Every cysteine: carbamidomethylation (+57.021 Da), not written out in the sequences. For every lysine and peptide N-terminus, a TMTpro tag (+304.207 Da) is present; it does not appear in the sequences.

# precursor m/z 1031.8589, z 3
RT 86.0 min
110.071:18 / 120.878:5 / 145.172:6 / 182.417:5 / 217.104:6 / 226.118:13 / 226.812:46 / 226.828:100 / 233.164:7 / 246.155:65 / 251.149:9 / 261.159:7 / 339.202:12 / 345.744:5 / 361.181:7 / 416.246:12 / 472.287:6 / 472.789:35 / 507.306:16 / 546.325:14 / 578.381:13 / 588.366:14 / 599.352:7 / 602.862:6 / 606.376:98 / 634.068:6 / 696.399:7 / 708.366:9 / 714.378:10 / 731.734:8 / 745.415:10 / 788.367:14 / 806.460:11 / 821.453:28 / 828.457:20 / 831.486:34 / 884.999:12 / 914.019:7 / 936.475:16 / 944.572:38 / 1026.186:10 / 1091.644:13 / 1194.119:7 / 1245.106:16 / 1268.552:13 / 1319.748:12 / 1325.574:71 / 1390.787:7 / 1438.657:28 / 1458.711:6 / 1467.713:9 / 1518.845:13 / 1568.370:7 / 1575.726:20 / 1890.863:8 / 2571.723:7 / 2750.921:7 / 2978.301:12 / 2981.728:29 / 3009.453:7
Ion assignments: imm H = 110.071, internal PQ = 226.118, internal IF-CO = 233.164, y2 = 246.155, internal HI = 251.149, internal IF = 261.159, internal PQI = 339.202, y3 = 361.181, b2 = 507.306, a3 = 578.381, b3-H2O = 588.366, internal PQIFI = 599.352, b3 = 606.376, y6 = 708.366, internal PQIFID = 714.378, y14^2 = 788.367, y7 = 821.453, b12^2 = 828.457, b5 = 831.486, b13^2 = 884.999, y8 = 936.475, b6 = 944.572, precursor-NH3^3 = 1026.186, b7 = 1091.644, y11 = 1268.552, b9 = 1319.748, y12 = 1325.574, b10 = 1390.787, y13 = 1438.657, b11 = 1518.845, y14 = 1575.726
Shortlist:
1. TTVPQIFIDAQHIGGCDDLYALDAR (0.99)
Modifications: only the fixed ones
Formula: C130[13C]7H214N34[15N]2O43S
Monoisotopic mass: 3092.5562 Da
Precursor mass error: -0.4 ppm
Observed mass: 3092.555 Da
Residues whose order the peaks leave open: T1-T2, P4-Q5, I8-D9, G15-D17, Y20-L22, A24-R25

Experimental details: Protease: trypsin. Acquired on Orbitrap Fusion Lumos.